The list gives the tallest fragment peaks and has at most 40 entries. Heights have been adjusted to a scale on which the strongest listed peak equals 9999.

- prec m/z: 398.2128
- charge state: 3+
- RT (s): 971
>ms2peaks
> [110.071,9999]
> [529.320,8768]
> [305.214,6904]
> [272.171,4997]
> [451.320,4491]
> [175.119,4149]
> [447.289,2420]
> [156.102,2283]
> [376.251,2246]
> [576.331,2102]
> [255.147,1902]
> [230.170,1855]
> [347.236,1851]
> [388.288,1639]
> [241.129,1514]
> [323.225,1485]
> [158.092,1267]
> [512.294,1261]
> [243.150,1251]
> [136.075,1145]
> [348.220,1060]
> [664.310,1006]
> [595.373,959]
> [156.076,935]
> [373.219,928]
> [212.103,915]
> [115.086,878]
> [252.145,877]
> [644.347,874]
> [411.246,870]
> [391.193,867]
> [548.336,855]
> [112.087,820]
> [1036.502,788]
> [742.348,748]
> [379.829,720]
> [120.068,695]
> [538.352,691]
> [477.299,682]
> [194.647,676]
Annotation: imm R-NH3 = 112.087; y1-NH3 = 158.092; y1 = 175.119; y2-NH3 = 255.147; y2 = 272.171; intact tag = 305.214; y3-NH3 = 411.246; y4-NH3 = 512.294; y4 = 529.320; y5 = 644.347; b3 = 664.310; y6-NH3 = 742.348
Proposed peptide: [TMTpro]-EDDTRPR, 99%
Mods: a TMTpro tag on the N-terminus; Backbone bonds with an ion: 4 of 6; Protein: WASP family, member 3 (Wasf3, A0A571BF78)

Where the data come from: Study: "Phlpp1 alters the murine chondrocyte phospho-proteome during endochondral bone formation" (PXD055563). Organism(s): Mus musculus. Sample details: material: chondrocytes; extract: total protein (unenriched); fraction: 04. Protein digestion was performed with trypsin. The instrument used was Orbitrap Fusion Lumos.